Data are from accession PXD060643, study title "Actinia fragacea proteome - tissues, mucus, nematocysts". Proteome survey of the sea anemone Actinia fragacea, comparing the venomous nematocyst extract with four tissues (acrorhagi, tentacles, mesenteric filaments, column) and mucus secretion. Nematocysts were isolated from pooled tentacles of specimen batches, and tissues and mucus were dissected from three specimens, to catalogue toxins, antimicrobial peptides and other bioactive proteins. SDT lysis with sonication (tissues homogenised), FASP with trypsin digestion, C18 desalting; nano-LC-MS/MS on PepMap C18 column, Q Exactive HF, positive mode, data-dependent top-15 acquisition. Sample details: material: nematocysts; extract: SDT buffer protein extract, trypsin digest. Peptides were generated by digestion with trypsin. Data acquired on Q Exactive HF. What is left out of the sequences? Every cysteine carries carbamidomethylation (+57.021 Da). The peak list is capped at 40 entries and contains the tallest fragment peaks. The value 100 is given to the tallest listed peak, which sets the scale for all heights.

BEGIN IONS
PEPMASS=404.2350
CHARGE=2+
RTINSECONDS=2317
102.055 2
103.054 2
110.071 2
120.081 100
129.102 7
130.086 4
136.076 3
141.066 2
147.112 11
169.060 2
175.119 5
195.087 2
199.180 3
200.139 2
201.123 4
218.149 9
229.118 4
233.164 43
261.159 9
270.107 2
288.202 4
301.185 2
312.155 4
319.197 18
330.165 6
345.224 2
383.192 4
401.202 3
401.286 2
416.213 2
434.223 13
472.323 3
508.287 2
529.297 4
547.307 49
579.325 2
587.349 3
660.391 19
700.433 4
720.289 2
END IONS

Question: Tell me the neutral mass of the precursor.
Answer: Multiplying (m/z − 1.00728) by 2 gives a neutral mass of 806.455 Da.

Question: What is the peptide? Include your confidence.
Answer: FLLDTAK
Confidence: confident, 99%
Not ruled out: none in contention

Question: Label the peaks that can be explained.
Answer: 147.112: y1; 218.149: y2; 319.197: y3; 434.223: y4; 547.307: y5; 660.391: y6; 261.159: b2; 129.102: y1-18; 130.086: y1-17; 200.139: y2-18; 201.123: y2-17; 301.185: y3-18; 416.213: y4-18; 529.297: y5-18; 233.164: a2; 229.118: internal LD; 312.155: internal LDT-18; 330.165: internal LDT; 401.202: internal LDTA; 120.081: Imm-F

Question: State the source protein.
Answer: Zinc finger ZZ-type and EF-hand domain-containing protein 1-like (LOC116302687, A0A6P8IM40, Actinia tenebrosa), residues 1626 to 1632.

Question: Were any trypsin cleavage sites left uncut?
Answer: No.

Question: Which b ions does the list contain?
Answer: b2.